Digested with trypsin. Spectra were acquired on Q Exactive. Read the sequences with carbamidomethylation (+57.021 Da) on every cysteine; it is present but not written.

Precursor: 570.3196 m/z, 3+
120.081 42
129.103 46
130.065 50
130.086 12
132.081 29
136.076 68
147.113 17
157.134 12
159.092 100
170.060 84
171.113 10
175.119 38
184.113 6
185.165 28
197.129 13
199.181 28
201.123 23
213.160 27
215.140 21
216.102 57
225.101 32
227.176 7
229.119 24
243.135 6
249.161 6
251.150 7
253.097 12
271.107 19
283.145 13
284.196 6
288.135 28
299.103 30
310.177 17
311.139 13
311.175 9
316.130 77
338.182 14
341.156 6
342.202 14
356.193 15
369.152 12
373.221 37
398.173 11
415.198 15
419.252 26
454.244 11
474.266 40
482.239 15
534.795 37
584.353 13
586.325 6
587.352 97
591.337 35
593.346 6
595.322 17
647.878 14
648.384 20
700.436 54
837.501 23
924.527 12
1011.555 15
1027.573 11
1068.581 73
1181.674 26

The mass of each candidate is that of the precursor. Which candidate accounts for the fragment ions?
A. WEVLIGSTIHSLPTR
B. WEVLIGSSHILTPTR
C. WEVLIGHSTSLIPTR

Answer B: WEVLIGSSHILTPTR. b and y ions that find a matching peak: 11 for A, 16 for B and 10 for C.

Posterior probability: 0.99
Peak identities: 159.092 (immonium W) | 171.113 (internal IG) | 175.119 (y1) | 185.165 (internal VL-CO) | 197.129 (internal LT-H2O) | 199.181 (internal LI-CO) | 201.123 (internal EV-CO) | 213.160 (internal VL) | 215.140 (internal LT) | 225.101 (internal SH) | 227.176 (internal LI) | 229.119 (internal EV) | 251.150 (internal HI) | 284.196 (internal LIG) | 288.135 (a2) | 316.130 (b2) | 338.182 (internal SHI) | 342.202 (internal EVL) | 356.193 (y3-NH3) | 369.152 (internal GSSH) | 373.221 (y3) | 415.198 (b3) | 419.252 (y7++) | 474.266 (y4) | 534.795 (y10++) | 587.352 (y5) | 591.337 (y11++) | 647.878 (y12++) | 648.384 (y12++ isotope) | 700.436 (y6) | 837.501 (y7) | 924.527 (y8) | 1011.555 (y9) | 1068.581 (y10) | 1181.674 (y11)